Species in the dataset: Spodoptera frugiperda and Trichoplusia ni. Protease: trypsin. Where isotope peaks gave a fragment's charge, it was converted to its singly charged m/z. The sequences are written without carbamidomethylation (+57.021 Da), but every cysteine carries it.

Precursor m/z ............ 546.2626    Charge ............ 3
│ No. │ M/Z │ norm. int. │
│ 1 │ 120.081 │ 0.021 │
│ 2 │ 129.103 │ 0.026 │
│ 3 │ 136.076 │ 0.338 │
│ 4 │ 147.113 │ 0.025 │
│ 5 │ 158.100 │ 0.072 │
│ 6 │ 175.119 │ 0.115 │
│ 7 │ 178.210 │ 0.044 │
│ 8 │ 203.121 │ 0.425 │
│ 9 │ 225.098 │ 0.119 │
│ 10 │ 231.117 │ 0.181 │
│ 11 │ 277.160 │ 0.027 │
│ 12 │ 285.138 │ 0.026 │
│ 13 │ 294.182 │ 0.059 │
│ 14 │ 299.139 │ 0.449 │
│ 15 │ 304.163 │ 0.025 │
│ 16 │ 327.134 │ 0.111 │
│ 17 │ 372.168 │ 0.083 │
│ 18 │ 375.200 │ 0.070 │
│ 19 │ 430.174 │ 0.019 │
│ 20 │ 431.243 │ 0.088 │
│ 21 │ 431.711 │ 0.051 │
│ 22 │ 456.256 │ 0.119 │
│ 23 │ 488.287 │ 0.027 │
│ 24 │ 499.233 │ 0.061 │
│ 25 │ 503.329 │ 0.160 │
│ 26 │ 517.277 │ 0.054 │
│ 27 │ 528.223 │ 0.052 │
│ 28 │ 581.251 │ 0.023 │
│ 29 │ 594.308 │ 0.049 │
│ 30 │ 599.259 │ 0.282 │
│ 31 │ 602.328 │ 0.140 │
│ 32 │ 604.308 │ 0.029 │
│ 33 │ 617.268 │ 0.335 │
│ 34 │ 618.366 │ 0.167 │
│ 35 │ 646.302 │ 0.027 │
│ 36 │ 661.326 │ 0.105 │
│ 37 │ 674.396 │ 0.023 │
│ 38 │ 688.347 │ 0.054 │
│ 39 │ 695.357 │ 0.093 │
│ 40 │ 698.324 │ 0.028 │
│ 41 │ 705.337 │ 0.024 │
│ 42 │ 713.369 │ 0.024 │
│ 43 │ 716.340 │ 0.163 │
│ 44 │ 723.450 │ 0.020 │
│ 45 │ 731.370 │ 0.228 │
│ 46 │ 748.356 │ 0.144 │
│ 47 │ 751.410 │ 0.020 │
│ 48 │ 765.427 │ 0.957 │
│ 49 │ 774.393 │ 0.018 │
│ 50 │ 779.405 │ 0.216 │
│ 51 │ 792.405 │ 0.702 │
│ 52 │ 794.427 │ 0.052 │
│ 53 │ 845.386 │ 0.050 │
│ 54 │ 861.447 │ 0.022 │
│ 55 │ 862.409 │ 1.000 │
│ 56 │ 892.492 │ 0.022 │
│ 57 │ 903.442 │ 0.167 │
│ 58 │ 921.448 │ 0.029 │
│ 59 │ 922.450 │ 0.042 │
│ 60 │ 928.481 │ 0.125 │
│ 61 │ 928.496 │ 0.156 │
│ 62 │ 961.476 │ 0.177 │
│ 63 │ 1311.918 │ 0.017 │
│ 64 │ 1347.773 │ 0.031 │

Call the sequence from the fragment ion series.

Precursor (3+) at m/z 546.2626: neutral mass 1635.766 Da.

y series, read from the C-terminus, starting from water plus a proton (19.018):
y1 147.113: +128.095 = K
y2 294.182: +147.069 = F
y3 431.243: +137.061 = H
y4 594.308: +163.065 = Y
y5 695.357: +101.049 = T
y6 792.405: +97.048 = P
y7 921.448: +129.043 = E
The whole peptide (MH+) lies 715.33 above the last y ion, matching a gap, left open

b series, N-terminal end first, starting from the mass of a proton (1.007):
b2 225.098: +224.091 = possibly H + S (order not shown)
b3 372.168: +147.070 = F
b(n) 617.268: +245.100 = possibly M + N (order not shown)
b(n) 716.340: +99.072 = V
b(n) 845.386: +129.046 = E

The steps fix [224.091]F[245.100]VEPTYHFK, where a mass stands for residues that they leave open.

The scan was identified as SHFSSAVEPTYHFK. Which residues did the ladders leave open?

224.091 Da is SH, whose residues add up to 224.091.
245.100 Da is SSA, whose residues add up to 245.101.
The peptide's calculated mass is 1635.768 Da.

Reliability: confident
Annotated peaks: 147.113 y1+, 294.182 y2+, 431.243 y3+, 594.308 y4+, 695.357 y5+, 792.405 y6+, 921.448 y7+, 225.098 b2+, 372.168 b3+, 617.268 b6+, 716.340 b7+, 845.386 b8+, 129.103 y1-H2O+, 277.160 y2-NH3+, 774.393 y6-H2O+, 903.442 y7-H2O+, 528.223 b5-H2O+, 599.259 b6-H2O+, 698.324 b7-H2O+, 688.347 a7+, 499.233 internal PTYH, 646.302 internal PTYHF, 120.081 F immonium, 136.076 Y immonium